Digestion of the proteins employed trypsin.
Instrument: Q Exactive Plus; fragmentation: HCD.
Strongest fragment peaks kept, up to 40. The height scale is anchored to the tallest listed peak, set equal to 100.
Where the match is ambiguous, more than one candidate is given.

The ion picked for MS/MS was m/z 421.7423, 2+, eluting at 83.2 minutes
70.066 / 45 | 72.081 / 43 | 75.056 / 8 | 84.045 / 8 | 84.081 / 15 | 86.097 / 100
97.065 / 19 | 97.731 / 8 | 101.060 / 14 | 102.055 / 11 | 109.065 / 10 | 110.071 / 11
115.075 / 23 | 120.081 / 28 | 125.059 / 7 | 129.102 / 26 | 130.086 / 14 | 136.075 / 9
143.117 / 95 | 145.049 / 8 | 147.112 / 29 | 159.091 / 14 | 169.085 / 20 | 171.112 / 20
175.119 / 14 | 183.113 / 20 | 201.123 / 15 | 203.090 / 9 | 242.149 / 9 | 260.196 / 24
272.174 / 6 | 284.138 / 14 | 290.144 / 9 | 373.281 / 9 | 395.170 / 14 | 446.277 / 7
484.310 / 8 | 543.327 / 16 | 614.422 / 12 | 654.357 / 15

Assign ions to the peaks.
147.112: y1 +K
260.196: y2 +L
446.277: y3 +W
543.327: y4 +P
171.112: b2 +GI
129.102: y1-H2O
130.086: y1-NH3
654.357: y5-H2O
143.117: a2
284.138: int PW
70.066: imm P
84.045: imm E-H2O
84.081: imm K-NH3
86.097: imm L/I
102.055: imm E
159.091: imm W

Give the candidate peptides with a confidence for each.
GIEPWLK
Confidence in the match: confident, 99%

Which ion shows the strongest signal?
The peak at m/z 86.097 is imm L/I: the immonium ion of leucine or isoleucine.

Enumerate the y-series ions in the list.
y1, y2, y3 and y4.

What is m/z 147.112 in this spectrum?
Ion: y1. m/z: 147.112. Corresponds to the last residue (K), charge 1+.

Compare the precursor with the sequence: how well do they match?
The calculated m/z is 421.7422, so the error is +0.3 ppm.